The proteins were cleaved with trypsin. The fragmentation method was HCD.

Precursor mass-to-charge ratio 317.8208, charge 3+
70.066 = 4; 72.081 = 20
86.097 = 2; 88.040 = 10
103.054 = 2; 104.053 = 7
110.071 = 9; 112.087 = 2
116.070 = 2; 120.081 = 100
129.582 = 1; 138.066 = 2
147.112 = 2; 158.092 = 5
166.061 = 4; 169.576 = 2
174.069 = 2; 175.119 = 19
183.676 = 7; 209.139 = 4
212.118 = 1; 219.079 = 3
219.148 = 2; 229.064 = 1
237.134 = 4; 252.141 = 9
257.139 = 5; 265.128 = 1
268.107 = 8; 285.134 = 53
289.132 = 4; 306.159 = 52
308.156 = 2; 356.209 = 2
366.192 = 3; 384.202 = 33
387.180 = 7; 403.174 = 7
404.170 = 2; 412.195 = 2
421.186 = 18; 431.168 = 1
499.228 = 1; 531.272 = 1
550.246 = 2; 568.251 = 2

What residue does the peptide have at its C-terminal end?
That is arginine (R).

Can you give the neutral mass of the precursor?
Neutral mass = 3 × (m/z − 1.00728) = 950.441 Da.

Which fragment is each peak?
175.119 is y1; 306.159 is y2; 421.186 is y3; 568.251 is y4; 285.134 is b2; 384.202 is b3; 531.272 is b4; 158.092 is y1-17; 289.132 is y2-17; 403.174 is y3-18; 550.246 is y4-18; 366.192 is b3-18; 257.139 is a2; 356.209 is a3; 209.139 is HV-28 internal; 237.134 is HV internal; 499.228 is HVFD internal; 72.081 is imm V; 88.040 is imm D; 104.053 is imm M; 110.071 is imm H; 112.087 is imm R-17; 120.081 is imm F

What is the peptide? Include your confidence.
- FHVFDMR (0.99)

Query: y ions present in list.
y1, y2, y3 and y4.

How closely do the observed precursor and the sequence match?
Calculated m/z 317.8217 implies an error of -2.8 ppm.

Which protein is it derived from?
Dynein axonemal assembly factor 10 (DNAAF10, Q96MX6), residues 236 to 242.

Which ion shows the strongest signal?
m/z 120.081 is labelled imm F, which refers to the immonium ion of phenylalanine.